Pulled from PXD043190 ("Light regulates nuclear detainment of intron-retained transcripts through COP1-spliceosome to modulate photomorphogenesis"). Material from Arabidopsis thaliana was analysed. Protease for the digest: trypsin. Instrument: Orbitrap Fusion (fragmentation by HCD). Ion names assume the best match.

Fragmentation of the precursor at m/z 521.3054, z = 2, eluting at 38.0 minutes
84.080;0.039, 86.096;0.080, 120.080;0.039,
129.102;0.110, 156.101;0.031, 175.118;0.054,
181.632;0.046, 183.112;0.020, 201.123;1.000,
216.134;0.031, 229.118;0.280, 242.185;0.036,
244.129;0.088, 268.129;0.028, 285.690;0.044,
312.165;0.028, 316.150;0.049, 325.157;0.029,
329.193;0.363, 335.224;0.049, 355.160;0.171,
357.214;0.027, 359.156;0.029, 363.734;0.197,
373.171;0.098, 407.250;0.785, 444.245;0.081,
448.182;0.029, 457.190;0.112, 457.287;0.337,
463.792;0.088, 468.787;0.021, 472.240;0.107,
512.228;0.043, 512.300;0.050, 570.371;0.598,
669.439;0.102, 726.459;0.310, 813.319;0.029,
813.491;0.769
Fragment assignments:
- 201.123: a2
- 407.250: y8^2+
- 813.491: y8
- 570.371: y5
- 329.193: y3
- 457.287: y4
- 726.459: y7
- 229.118: b2
- 363.734: y7^2+
- 355.160: b4-18
- 472.240: b5
- 669.439: y6
- 373.171: b4
- 463.792: y9^2+
- 244.129: int. SGV
- 444.245: a5
- 86.096: imm(L/I)
- 175.118: y1
- 512.300: precursor-18^2+
- 335.224: y6^2+
- 316.150: b3
- 285.690: y5^2+
- 84.080: imm(K-17)
- 242.185: int. IK
- 312.165: y3-17
- 357.214: b7^2+
Assignment: DISGVIKPGR
Match confidence: confident, 99%
Modifications: none; Matched intensity: 91%; Bond coverage: 8 of 9; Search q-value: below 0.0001; Observed mass: 1040.596 Da; Order not fixed by the main ion series: P8-G9